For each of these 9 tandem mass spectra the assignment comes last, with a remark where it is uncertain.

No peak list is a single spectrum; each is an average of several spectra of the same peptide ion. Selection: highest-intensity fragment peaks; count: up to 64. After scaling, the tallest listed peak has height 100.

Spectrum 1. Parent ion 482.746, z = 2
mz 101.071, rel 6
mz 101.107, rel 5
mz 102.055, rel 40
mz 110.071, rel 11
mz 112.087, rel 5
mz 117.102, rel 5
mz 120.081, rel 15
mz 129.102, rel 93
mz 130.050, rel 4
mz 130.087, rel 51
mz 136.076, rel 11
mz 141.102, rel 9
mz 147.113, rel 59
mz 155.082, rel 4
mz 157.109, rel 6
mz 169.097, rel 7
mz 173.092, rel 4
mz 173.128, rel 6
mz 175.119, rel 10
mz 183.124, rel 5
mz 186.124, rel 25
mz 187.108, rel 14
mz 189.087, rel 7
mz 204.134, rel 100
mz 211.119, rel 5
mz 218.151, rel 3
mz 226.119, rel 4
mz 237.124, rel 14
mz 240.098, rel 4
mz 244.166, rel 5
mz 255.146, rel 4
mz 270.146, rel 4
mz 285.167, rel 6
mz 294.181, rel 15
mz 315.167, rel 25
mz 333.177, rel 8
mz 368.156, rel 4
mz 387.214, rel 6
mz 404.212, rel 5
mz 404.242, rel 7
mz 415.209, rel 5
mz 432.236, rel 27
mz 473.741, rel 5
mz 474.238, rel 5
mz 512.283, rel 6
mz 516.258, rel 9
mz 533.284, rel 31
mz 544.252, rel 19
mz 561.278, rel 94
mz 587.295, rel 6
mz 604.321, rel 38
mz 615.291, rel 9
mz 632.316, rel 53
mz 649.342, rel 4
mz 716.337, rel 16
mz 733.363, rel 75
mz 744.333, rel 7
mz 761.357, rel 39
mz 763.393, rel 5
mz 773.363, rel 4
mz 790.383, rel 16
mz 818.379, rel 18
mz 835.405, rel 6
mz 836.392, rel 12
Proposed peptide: RAGFEAEGK, probability 99%
PTMs: none
Share of listed intensity explained: 80%
Bond coverage: 6 of 8
Organism: Escherichia coli
Order taken from the database: R1-G3
Fragment ions: 101.107: immonium K; 102.055: immonium E; 112.087: immonium R-NH3; 120.081: immonium F; 129.102: y1-H2O; 130.087: y1-NH3; 147.113: y1; 186.124: y2-H2O; 187.108: y2-NH3; 204.134: y2; 211.119: b2-NH3; 285.167: b3; 315.167: y3-H2O; 333.177: y3; 404.212: y4; 404.242: a4; 415.209: b4-NH3; 432.236: b4; 473.741: parent-H2O 2+; 474.238: parent-NH3 2+; 533.284: a5; 544.252: b5-NH3; 561.278: b5; 604.321: a6; 615.291: b6-NH3; 632.316: b6; 733.363: a7; 744.333: b7-NH3; 761.357: b7; 790.383: a8; 818.379: b8

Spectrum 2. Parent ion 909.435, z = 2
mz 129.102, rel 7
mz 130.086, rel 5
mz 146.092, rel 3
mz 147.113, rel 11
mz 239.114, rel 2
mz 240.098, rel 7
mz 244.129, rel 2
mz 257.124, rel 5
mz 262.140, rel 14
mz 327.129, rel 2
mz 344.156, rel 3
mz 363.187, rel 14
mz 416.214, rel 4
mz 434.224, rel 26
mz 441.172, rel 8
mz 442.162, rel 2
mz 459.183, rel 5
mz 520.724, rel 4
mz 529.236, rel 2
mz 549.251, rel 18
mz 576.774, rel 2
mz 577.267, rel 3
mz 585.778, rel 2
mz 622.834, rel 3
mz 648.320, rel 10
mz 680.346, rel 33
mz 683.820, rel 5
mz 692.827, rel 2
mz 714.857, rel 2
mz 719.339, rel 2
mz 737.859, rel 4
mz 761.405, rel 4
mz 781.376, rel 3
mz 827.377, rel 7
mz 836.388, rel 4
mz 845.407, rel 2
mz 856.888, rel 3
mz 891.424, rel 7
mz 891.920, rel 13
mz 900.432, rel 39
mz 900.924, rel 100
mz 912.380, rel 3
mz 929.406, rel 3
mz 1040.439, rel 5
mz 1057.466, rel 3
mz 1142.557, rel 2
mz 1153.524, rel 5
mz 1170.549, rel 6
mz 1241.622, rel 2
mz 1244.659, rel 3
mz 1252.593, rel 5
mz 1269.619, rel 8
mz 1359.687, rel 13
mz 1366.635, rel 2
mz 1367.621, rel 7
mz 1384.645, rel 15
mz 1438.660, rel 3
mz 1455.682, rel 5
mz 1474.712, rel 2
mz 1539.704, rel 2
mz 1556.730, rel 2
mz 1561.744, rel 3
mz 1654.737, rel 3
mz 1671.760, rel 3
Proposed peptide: QQSN(+0.98)DRAQQIVDATDK, probability 99%
PTMs: deamidation on N4
Share of listed intensity explained: 94%
Bond coverage: 13 of 15
Organism: Escherichia coli
Order taken from the database: R6-Q8
Fragment ions: 129.102: y1-H2O; 130.086: y1-NH3; 147.113: y1; 239.114: b2-H2O; 240.098: b2-NH3; 244.129: y2-H2O; 257.124: b2; 262.140: y2; 327.129: b3-NH3; 344.156: b3; 363.187: y3; 416.214: y4-H2O; 434.224: y4; 441.172: b4-H2O; 442.162: b4-NH3; 459.183: b4; 520.724: b9-NH3 2+; 529.236: b9 2+; 549.251: y5; 576.774: b10-H2O 2+; 577.267: b10-NH3 2+; 585.778: b10 2+; 622.834: y11 2+; 648.320: y6; 680.346: y12 2+; 683.820: b12-H2O 2+; 692.827: b12 2+; 719.339: b13-H2O 2+; 737.859: y13 2+; 761.405: y7; 781.376: y14 2+; 827.377: b15-H2O 2+; 836.388: b15 2+; 845.407: y15 2+; 900.432: parent-H2O 2+; 900.924: parent-NH3 2+; 912.380: b8-NH3; 929.406: b8; 1040.439: b9-NH3; 1057.466: b9; 1142.557: a10; 1153.524: b10-NH3; 1170.549: b10; 1241.622: a11; 1244.659: y11; 1252.593: b11-NH3; 1269.619: b11; 1359.687: y12; 1366.635: b12-H2O; 1367.621: b12-NH3; 1384.645: b12; 1438.660: b13-NH3; 1455.682: b13; 1474.712: y13; 1539.704: b14-NH3; 1556.730: b14; 1561.744: y14; 1654.737: b15-NH3; 1671.760: b15

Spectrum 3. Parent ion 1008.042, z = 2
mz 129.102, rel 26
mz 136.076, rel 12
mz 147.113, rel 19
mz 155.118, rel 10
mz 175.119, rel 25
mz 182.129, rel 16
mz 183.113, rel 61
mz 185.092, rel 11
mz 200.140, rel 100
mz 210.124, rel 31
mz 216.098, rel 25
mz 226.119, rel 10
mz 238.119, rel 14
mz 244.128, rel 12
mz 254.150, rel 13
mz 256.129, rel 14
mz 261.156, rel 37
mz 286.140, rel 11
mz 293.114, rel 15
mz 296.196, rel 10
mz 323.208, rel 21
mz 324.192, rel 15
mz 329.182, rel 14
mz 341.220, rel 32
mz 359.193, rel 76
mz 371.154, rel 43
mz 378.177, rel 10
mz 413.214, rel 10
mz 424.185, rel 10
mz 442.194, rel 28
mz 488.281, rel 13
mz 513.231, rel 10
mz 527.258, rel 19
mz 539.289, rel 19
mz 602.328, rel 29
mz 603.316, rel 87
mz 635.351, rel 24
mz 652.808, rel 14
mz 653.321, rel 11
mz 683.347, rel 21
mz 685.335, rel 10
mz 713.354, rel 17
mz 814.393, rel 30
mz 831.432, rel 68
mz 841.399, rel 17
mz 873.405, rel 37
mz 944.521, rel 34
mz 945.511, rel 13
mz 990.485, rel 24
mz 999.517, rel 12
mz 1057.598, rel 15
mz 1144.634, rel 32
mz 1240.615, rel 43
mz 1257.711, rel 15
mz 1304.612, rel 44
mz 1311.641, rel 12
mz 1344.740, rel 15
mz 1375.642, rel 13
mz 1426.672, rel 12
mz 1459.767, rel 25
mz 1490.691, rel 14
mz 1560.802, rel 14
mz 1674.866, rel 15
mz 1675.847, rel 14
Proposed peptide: QVINTN(+0.98)SLSLITQNNINK, probability 98%
PTMs: deamidation on N6
Share of listed intensity explained: 48%
Bond coverage: 13 of 17
Organism: Escherichia coli
Order taken from the database: Q1-I3, T12-Q13, N15-I16
Fragment ions: 129.102: y1-H2O; 147.113: y1; 200.140: a2; 210.124: b2-H2O; 216.098: int NT; 244.128: y2-NH3; 261.156: y2; 323.208: b3-H2O; 324.192: b3-NH3; 329.182: int INT; 341.220: b3; 488.281: y4; 539.289: b5-NH3; 602.328: y5; 653.321: b6-H2O; 713.354: y6-NH3; 814.393: y7-NH3; 831.432: y7; 944.521: y8; 945.511: y8 iso1; 999.517: parent-NH3 2+; 1057.598: y9; 1144.634: y10; 1257.711: y11; 1344.740: y12; 1459.767: y13; 1560.802: y14; 1674.866: y15; 1675.847: y15 iso1

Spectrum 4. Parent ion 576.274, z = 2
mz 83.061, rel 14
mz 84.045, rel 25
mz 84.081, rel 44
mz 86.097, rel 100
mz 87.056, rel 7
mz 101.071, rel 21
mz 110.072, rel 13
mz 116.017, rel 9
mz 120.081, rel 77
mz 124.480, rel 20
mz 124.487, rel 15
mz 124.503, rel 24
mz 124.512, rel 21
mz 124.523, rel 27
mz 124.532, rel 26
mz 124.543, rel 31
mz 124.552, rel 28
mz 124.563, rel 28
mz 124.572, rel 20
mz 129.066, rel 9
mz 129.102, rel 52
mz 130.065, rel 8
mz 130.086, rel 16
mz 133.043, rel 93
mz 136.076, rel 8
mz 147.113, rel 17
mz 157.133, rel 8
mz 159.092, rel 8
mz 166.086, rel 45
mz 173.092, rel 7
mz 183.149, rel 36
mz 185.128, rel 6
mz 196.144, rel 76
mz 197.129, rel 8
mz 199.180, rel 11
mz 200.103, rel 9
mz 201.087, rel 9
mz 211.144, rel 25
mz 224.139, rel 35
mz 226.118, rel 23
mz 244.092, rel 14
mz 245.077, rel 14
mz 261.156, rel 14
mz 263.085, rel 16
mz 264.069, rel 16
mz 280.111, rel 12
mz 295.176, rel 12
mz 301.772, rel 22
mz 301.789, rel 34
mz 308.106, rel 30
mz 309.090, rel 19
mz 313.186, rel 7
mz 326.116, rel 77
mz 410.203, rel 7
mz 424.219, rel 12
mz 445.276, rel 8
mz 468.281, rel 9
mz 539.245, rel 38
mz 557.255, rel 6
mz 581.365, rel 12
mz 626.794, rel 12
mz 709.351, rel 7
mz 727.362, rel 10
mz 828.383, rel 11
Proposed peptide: QALDELGVC(+57.02)F, probability 99%
PTMs: carbamidomethylation on C9
Share of listed intensity explained: 38%
Bond coverage: 6 of 9
Organism: Escherichia coli
Order taken from the database: Q1-A2, D4-E5, L6-G7
Fragment ions: 84.045: immonium E-H2O; 86.097: immonium L/I; 101.071: a1; 120.081: immonium F; 133.043: immonium C(cam); 166.086: y1; 200.103: b2; 295.176: b3-H2O; 308.106: y2-H2O; 313.186: b3; 326.116: y2; 410.203: b4-H2O; 539.245: b5-H2O; 557.255: b5; 709.351: b7-H2O; 727.362: b7

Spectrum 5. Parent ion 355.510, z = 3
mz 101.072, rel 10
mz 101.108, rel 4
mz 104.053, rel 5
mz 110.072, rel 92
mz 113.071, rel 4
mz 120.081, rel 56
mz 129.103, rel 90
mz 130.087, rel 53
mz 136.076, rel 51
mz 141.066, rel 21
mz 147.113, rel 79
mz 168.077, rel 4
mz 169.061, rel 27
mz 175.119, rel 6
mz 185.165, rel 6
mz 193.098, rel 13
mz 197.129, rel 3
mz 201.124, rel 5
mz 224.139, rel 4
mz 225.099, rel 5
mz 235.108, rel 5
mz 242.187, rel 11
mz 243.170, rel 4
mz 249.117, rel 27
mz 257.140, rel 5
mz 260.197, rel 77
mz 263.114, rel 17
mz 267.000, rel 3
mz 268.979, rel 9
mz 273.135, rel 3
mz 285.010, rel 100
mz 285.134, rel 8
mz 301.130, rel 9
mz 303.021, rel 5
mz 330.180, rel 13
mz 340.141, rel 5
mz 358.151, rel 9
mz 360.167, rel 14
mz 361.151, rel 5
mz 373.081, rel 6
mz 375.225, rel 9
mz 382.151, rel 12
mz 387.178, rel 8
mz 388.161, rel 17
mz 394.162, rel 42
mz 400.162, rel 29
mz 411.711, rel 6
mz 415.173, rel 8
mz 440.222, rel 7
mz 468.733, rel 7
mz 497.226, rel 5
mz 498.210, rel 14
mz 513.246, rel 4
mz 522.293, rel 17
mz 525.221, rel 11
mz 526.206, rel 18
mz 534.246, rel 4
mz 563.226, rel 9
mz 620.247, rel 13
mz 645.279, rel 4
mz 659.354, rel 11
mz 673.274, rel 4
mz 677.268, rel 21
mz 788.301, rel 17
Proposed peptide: QGGYHFDLK, probability 99%
PTMs: none
Share of listed intensity explained: 72%
Bond coverage: 8 of 8
Organism: Escherichia coli
Order taken from the database: none
Fragment ions: 101.072: a1; 101.108: immonium K; 110.072: immonium H; 120.081: immonium F; 129.103: y1-H2O; 130.087: y1-NH3; 136.076: immonium Y; 147.113: y1; 168.077: b2-H2O; 169.061: b2-NH3; 225.099: b3-H2O; 242.187: y2-H2O; 243.170: y2-NH3; 257.140: int HF-CO; 260.197: y2; 263.114: b5-H2O 2+; 273.135: int YH-CO; 285.134: int HF; 301.130: int YH; 330.180: y5 2+; 358.151: int GYH; 375.225: y3; 388.161: b4-H2O; 394.162: b7-H2O 2+; 400.162: int HFD; 411.711: y6 2+; 415.173: int GGYH; 440.222: y7 2+; 468.733: y8 2+; 513.246: int HFDL; 522.293: y4; 525.221: b5-H2O; 526.206: b5-NH3; 563.226: int YHFD; 659.354: y5; 673.274: b6-NH3; 788.301: b7-NH3

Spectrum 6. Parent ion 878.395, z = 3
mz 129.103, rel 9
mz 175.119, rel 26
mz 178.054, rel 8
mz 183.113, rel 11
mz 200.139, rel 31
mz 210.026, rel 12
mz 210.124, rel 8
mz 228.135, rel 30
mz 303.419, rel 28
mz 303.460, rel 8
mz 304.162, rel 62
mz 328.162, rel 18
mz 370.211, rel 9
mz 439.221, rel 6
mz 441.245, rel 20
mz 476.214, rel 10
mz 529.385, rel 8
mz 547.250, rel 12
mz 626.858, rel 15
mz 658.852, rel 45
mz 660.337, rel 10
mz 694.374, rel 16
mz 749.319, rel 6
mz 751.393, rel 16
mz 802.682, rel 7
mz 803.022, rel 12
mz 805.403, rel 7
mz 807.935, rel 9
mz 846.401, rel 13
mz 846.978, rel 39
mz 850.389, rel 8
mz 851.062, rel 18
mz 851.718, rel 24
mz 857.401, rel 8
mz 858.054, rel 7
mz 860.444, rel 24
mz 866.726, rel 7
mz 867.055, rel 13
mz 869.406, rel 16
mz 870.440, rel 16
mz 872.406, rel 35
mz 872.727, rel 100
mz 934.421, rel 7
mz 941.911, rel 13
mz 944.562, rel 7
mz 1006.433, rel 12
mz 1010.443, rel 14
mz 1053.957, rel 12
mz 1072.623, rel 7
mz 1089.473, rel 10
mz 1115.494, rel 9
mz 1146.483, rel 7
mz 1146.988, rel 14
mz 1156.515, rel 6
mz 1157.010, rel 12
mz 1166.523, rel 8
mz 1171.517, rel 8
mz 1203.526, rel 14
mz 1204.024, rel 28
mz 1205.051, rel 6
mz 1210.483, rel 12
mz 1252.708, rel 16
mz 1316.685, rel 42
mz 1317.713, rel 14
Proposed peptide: QVIDASHAEGKWTGM(+15.99)C(+57.02)GELAGDER, probability 99%
PTMs: oxidation on M15 and carbamidomethylation on C16
Share of listed intensity explained: 51%
Bond coverage: 15 of 23
Organism: Escherichia coli
Order taken from the database: Q1-V2, A8-K11, W12-T13, G14-M15, G17-E18, G21-D22
Fragment ions: 175.119: y1; 200.139: a2; 210.124: b2-H2O; 228.135: b2; 304.162: y2; 439.221: b4-NH3; 476.214: y4; 547.250: y5; 660.337: y6; 749.319: y13 2+; 802.682: y22 3+; 803.022: y22 3+ iso1; 805.403: b8-NH3; 846.401: y8; 872.406: parent-H2O 3+; 872.727: parent-NH3 3+; 934.421: b9-NH3; 941.911: y17 2+; 1006.433: y9; 1010.443: y18 2+; 1053.957: y19 2+; 1089.473: y20 2+; 1146.483: y11-CH4SO; 1146.988: y21 2+; 1156.515: b22-H2O 2+; 1157.010: b22-NH3 2+; 1171.517: y22-CH4SO 2+; 1203.526: y22 2+; 1204.024: y22 2+ iso1; 1210.483: y11

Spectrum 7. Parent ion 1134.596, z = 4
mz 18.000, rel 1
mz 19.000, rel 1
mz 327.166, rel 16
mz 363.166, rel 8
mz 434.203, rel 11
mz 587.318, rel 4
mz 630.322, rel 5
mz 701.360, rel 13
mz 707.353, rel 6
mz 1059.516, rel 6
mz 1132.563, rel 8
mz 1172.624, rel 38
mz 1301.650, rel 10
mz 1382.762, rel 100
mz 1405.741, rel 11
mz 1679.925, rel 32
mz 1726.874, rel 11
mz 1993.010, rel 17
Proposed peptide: QSFAPVAPTAVMTPTQVPPQPQSAPQQAPTVPLPETTSQVLAAR, probability 60%
Fragment ions: 327.166: int PTQ; 363.166: b3; 434.203: b4; 630.322: b6; 701.360: b7; 1172.624: y11; 1301.650: b13; 1382.762: y13; 1679.925: y16; 1726.874: b17

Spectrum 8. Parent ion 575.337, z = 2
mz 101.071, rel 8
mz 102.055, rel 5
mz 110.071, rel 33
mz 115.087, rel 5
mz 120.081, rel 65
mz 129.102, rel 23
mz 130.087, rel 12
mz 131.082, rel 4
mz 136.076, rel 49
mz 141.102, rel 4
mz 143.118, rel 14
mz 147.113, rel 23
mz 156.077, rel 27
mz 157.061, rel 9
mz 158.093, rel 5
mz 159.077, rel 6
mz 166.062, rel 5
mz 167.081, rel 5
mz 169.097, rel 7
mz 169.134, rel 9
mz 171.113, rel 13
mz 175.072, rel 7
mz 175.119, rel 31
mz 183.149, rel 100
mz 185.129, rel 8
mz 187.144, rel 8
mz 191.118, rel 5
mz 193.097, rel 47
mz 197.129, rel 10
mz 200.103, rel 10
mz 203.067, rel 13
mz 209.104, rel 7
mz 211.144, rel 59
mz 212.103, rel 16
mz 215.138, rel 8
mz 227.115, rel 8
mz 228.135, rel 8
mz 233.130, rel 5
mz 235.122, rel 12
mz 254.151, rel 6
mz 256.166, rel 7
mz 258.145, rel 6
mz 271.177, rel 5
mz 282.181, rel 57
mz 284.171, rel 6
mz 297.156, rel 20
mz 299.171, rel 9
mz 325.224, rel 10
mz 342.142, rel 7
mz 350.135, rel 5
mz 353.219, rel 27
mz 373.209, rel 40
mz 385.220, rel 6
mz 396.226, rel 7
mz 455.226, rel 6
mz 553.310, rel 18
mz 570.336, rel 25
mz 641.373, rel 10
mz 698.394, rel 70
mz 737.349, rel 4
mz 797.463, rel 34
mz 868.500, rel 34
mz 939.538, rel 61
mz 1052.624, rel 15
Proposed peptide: PLAAGYLFLGK, probability 99%
PTMs: none
Share of listed intensity explained: 52%
Bond coverage: 5 of 10
Order taken from the database: G5-G10
Fragment ions: 120.081: immonium F; 129.102: y1-H2O; 130.087: y1-NH3; 136.076: immonium Y; 143.118: int LG-CO; 147.113: y1; 171.113: int LG; 183.149: a2; 185.129: int LA; 200.103: int AAG; 211.144: b2; 256.166: int LAA; 282.181: b3; 325.224: a4; 353.219: b4; 797.463: y7; 868.500: y8; 939.538: y9; 1052.624: y10

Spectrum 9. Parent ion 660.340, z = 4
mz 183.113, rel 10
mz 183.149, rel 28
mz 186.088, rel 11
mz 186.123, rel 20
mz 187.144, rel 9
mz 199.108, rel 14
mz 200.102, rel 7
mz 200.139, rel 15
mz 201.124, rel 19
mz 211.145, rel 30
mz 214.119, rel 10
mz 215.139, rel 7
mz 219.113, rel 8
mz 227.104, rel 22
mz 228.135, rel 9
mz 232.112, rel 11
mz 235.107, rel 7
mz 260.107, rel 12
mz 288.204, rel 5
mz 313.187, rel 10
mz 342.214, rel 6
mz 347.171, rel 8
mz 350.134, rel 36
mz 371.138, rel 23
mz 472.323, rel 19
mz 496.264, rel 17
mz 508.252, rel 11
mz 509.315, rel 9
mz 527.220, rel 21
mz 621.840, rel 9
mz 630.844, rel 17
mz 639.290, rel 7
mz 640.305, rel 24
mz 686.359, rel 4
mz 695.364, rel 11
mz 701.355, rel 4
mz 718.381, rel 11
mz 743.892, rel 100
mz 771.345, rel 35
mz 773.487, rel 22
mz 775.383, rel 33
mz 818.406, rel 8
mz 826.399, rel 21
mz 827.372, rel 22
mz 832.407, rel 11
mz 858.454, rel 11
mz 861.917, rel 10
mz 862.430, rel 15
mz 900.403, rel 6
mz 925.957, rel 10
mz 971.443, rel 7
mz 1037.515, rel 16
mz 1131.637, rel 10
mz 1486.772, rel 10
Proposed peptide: Q(-17.03)M(+15.99)QVGGKDPLVPEEN(+0.98)DKTTVIALR, probability 85%
PTMs: cyclisation to pyroglutamate on Q1, oxidation on M2 and deamidation on N15
Share of listed intensity explained: 30%
Bond coverage: 8 of 23
Organism: Escherichia coli
Order taken from the database: Q1-V4, G5-V11, N15-K17, T18-V20, I21-A22, L23-R24
Fragment ions: 214.119: int VGG; 288.204: y2; 342.214: y3-NH3; 472.323: y4; 496.264: y13 3+; 621.840: y11-H2O 2+; 630.844: y11 2+; 686.359: y12-H2O 2+; 695.364: y12 2+; 718.381: y20 3+; 743.892: y13 2+; 773.487: y7; 1131.637: y10; 1486.772: y13

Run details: Organism: Escherichia coli. Note that fragmentation was by HCD.